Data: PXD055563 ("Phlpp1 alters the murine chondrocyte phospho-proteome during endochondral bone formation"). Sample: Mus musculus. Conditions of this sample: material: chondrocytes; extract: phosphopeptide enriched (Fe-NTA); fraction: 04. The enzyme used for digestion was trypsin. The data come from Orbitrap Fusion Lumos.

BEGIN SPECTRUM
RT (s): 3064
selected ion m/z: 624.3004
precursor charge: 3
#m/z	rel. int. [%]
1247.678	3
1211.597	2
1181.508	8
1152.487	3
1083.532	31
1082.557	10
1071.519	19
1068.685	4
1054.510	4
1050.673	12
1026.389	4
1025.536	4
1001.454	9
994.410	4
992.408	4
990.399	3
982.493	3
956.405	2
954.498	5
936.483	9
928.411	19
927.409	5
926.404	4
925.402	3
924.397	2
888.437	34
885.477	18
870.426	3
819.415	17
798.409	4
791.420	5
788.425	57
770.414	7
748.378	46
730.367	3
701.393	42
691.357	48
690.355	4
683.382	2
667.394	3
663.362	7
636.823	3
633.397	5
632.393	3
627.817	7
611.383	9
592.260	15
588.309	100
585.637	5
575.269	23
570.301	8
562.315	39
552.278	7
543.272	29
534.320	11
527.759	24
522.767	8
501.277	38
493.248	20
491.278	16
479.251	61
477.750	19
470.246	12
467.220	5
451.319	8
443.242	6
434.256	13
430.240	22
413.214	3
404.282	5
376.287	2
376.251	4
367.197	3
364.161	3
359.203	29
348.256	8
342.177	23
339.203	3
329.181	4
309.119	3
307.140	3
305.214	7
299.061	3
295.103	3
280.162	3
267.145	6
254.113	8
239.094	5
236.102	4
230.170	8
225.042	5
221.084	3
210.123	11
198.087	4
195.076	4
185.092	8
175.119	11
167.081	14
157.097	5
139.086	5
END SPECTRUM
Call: [TMTpro]-EGAEGAS[Phospho]PSLSAAPSR
Estimated confidence: high, 99%
Other candidates: none found
Molecular formula: C68[13C]7H125N20[15N]2O31P
Share of listed intensity explained: 57%
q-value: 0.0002
Measured neutral mass: 1869.879 Da
Peak annotations:
mz,ion
588.31,y6
788.43,y8
691.36,b4
748.38,b5
701.39,y7
562.32,b3
501.28,y5
888.44,b7-98
359.20,y3
342.18,y3-17
430.24,y4
477.75,y10-98(2+)
885.48,y9
819.42,b6
491.28,b2
167.08,internal PS-18
434.26,b1
534.32,a3
175.12,y1
1082.56,y12-98
185.09,internal PS
570.30,y6-18
305.21,tag ion
770.41,y8-18
663.36,a4
443.24,y9(2+)
954.50,y10-98
791.42,a6
157.10,internal PS-28
1025.54,y11-98
730.37,b5-18
413.21,y4-17
1152.49,b9-18
1211.60,y13-98
683.38,y7-18